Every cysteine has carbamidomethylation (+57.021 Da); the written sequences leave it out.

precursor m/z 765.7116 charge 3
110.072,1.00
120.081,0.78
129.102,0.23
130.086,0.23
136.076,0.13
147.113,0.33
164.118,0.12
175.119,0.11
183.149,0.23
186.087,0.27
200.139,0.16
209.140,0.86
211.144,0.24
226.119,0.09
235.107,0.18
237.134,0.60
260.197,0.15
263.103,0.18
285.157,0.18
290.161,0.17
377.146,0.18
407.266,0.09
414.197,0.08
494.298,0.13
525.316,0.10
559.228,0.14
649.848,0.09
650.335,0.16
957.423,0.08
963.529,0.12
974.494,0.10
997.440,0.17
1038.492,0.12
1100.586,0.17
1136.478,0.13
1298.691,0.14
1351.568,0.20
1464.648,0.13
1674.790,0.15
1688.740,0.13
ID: HVANIDMTDPTHNNAGISFIK
Probability correct: 99%
Precursor mass error: +0.7 ppm
Backbone bonds with an ion: 9 of 20
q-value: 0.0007
Observed mass: 2294.113 Da
Residues whose order the peaks leave open: H1-V2, A3-D9, P10-T11, N13-G16
Ion assignments: Imm-H 110.072, Imm-F 120.081, y1-H2O+ 129.102, y1-NH3+ 130.086, y1+ 147.113, internal AN 186.087, a2+ 209.140, internal SF 235.107, b2+ 237.134, y2+ 260.197, internal VAN 285.157, b3-H2O+ 290.161, y3+ 407.266, internal ANID 414.197, y4+ 494.298, y12++ 649.848, y9+ 963.529, b9+ 997.440, y10+ 1100.586, y12+ 1298.691, b16+ 1688.740

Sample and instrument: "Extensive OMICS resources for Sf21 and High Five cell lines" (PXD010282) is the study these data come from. Species listed for the study: Spodoptera frugiperda and Trichoplusia ni. The sample: strain: Sf21; material: cells; extract: tryptic peptides, high pH reversed-phase prefractionated; method: MaxQuant Andromeda peak list, HCD FTMS. Digestion was done with trypsin. Peaks come from MaxQuant's processed lists, in which most multiply charged fragments are given as 1+.